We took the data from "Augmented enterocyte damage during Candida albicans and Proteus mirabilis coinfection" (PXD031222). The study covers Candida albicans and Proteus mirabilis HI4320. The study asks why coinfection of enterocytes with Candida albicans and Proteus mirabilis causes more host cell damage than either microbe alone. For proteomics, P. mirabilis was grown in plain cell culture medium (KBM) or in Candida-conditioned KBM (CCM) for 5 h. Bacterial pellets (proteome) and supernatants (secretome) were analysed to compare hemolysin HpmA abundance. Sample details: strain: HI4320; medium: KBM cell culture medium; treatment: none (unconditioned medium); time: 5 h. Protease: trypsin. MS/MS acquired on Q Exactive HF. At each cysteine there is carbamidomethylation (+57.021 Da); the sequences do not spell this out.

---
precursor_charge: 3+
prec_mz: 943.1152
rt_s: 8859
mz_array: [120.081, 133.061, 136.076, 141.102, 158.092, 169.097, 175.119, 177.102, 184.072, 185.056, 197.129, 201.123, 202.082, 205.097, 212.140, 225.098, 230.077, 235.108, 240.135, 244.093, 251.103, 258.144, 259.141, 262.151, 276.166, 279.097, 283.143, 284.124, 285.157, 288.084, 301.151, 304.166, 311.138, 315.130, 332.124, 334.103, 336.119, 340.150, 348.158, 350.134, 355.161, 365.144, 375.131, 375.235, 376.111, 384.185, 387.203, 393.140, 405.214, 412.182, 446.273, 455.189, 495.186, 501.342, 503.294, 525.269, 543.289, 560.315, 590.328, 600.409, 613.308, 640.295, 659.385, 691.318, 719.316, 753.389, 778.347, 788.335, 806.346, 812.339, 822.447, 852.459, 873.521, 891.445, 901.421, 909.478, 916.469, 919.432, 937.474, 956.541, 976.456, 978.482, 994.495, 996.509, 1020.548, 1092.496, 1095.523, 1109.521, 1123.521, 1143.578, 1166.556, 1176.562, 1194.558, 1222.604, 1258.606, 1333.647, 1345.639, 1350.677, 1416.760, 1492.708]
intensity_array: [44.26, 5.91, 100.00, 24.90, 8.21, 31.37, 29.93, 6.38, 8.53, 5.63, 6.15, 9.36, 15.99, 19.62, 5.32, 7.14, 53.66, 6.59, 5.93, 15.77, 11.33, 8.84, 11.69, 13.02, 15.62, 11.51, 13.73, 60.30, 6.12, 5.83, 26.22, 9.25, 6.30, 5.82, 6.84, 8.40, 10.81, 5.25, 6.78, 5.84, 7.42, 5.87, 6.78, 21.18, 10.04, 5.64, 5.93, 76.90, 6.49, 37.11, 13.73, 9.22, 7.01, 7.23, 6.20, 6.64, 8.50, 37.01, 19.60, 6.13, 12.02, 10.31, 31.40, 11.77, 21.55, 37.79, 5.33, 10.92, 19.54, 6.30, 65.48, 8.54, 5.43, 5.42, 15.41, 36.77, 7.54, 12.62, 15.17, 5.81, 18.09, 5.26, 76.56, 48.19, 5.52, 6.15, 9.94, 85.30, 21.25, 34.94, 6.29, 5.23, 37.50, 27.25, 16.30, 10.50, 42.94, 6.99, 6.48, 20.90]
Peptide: YDGFVHSIGFAPADQLDGDYVNAVTR
Estimated probability: 0.99
Could also be: nothing close
Chemical formula: C127H183N33O41 | Calculated mass: 2826.3249 Da | Mass error: -0.4 ppm | From protein: Enoyl-[acyl-carrier-protein] reductase [NADH] (fabI, B4EWL3) | Position in protein: 85-110 | Species: Proteus mirabilis | Observed mass: 2826.324 Da | Residues the ladder does not order: Y1-D2, F4-H6, P12-D14
Peak labels: [(175.119, "y1"), (276.166, "y2"), (375.235, "y3"), (446.273, "y4"), (560.315, "y5"), (659.385, "y6"), (822.447, "y7"), (937.474, "y8"), (994.495, "y9"), (1109.521, "y10"), (1222.604, "y11"), (1350.677, "y12"), (279.097, "b2"), (336.119, "b3"), (719.316, "b6"), (806.346, "b7"), (919.432, "b8"), (976.456, "b9"), (1123.521, "b10"), (1194.558, "b11"), (158.092, "y1-NH3"), (259.141, "y2-NH3"), (543.289, "y5-NH3"), (1092.496, "y10-NH3"), (1333.647, "y12-NH3"), (788.335, "b7-H2O"), (901.421, "b8-H2O"), (251.103, "a2"), (691.318, "a6"), (778.347, "a7"), (1095.523, "a10"), (1166.556, "a11"), (141.102, "AP-CO internal"), (169.097, "AP internal"), (177.102, "GF-CO internal"), (201.123, "SI internal"), (205.097, "GF internal"), (225.098, "HS internal"), (240.135, "APA internal"), (244.093, "DQ internal"), (258.144, "SIG internal"), (284.124, "PAD internal"), (285.157, "VNA internal"), (288.084, "DGD internal"), (304.166, "GFV internal"), (315.130, "ADQ internal"), (355.161, "APAD internal"), (387.203, "FAPA internal"), (405.214, "SIGF internal"), (412.182, "PADQ internal"), (525.269, "PADQL internal"), (640.295, "PADQLD internal"), (120.081, "Imm-F"), (136.076, "Imm-Y")]